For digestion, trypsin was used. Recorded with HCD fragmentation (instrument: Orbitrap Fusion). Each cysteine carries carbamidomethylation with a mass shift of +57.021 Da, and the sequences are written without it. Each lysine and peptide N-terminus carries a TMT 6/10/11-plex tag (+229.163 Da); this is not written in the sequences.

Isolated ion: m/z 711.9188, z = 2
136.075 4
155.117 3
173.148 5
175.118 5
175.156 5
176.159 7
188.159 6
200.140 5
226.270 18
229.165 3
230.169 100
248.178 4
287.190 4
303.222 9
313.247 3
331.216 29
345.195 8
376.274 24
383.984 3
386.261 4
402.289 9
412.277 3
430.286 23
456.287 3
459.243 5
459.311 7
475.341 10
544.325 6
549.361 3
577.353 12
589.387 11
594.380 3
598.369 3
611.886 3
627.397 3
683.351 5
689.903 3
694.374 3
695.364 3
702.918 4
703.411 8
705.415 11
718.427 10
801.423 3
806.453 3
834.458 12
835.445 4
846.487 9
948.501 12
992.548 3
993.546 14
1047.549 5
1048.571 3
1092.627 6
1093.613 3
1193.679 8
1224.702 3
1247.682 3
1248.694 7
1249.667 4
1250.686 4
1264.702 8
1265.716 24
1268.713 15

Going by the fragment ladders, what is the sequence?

The precursor ion at m/z 711.9188 carries charge 2+, so its neutral mass is 1421.823 Da.

y ladder from the C-terminus, baseline water + proton = 19.018:
y1 376.274: +357.256 = K(+229.16)
y2 475.341: +99.067 = V
y3 589.387: +114.046 = N
y4 718.427: +129.040 = E
y5 846.487: +128.060 = Q
y6 993.546: +147.059 = F
y7 1092.627: +99.081 = V
Remaining mass between the last y ion and MH+: 330.20 = T with the terminal +229.16

b ions read from the N-terminal end; the starting point is a proton (1.007):
b1 331.216: +330.209 = T with the terminal +229.16
b2 430.286: +99.070 = V
b3 577.353: +147.067 = F
b4 705.415: +128.062 = Q
b5 834.458: +129.043 = E
b6 948.501: +114.043 = N
b7 1047.549: +99.048 = V
Spacing between the final b ion and MH+ minus water: 357.27 = K(+229.16)

Peptide: TVFQENVK | calculated mass: 1421.828 Da.

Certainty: 99%
Annotation: 376.274 is y1; 475.341 is y2; 589.387 is y3; 718.427 is y4; 846.487 is y5; 993.546 is y6; 1092.627 is y7; 331.216 is b1; 430.286 is b2; 577.353 is b3; 705.415 is b4; 834.458 is b5; 948.501 is b6; 1047.549 is b7; 412.277 is b2-H2O; 303.222 is a1; 402.289 is a2; 549.361 is a3; 702.918 is p-H2O++; 703.411 is p-NH3++; 230.169 is cleaved tag